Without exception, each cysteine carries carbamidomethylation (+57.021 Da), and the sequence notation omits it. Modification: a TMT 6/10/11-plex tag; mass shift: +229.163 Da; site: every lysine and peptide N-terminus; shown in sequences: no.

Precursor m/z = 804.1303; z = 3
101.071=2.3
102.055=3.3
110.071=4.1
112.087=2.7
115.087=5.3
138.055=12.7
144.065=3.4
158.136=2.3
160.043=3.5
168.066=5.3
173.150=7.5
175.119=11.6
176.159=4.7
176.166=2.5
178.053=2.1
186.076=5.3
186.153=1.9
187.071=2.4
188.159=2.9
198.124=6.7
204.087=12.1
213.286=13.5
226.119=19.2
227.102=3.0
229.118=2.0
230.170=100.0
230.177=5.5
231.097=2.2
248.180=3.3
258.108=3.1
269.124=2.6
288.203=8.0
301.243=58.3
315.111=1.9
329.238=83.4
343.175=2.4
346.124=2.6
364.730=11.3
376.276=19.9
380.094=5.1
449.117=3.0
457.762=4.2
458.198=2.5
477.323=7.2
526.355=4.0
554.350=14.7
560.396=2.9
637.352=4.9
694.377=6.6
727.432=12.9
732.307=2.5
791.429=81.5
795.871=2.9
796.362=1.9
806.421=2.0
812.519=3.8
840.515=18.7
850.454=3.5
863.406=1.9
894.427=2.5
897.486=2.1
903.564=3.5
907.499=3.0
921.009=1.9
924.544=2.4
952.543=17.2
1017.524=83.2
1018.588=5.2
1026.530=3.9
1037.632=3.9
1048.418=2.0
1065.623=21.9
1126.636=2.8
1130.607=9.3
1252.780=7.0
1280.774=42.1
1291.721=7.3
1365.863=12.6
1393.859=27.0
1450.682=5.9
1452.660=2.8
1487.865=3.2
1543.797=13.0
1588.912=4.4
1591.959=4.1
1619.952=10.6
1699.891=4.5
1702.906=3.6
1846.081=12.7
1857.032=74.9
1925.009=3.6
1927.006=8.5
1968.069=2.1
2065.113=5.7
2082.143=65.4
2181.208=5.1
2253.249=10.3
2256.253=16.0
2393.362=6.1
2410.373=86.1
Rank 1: VPQPGNTKIPEPGCTK (99%)
Mods: only the fixed ones
Molecular formula: C98[13C]12H183N24[15N]3O30S
Monoisotopic mass: 2409.3659 Da
Matched intensity: 71%
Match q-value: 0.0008
Species: Homo sapiens
Stretches of unproven order: P2-Q3, P4-N6, P10-E11
Peak labels:
ion	m/z
Imm-Q	101.071
Imm-E	102.055
internal PQ-28	198.124
internal PQ	226.119
internal PE	227.102
intact tag	230.170
internal PGN	269.124
a1	301.243
internal PGC	315.111
b1	329.238
y1	376.276
y2	477.323
a3	526.355
b3	554.350
y3	637.352
y4	694.377
internal PGNTK	727.432
y5	791.429
internal PGNTKI	840.515
y7	1017.524
y8	1130.607
a8	1252.780
b8	1280.774
a9	1365.863
b9	1393.859
y9	1487.865
y10	1588.912
a11	1591.959
b11	1619.952
y13	1857.032
y14-17	1968.069
y15-17	2065.113
y15	2082.143
p	2410.373

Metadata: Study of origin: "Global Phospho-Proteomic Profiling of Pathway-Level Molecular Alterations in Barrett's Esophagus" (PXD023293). Material from Homo sapiens was analysed. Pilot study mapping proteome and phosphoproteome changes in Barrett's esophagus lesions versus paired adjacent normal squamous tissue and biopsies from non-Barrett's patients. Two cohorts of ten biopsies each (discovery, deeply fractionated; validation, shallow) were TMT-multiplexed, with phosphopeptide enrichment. The sample: material: esophageal biopsy; multiplexed: Barrett's esophagus, paired adjacent normal and non-Barrett's control biopsies. The sample was digested using trypsin. Instrument = Q Exactive HF-X. Where isotope peaks gave a fragment's charge, it was converted to its singly charged m/z.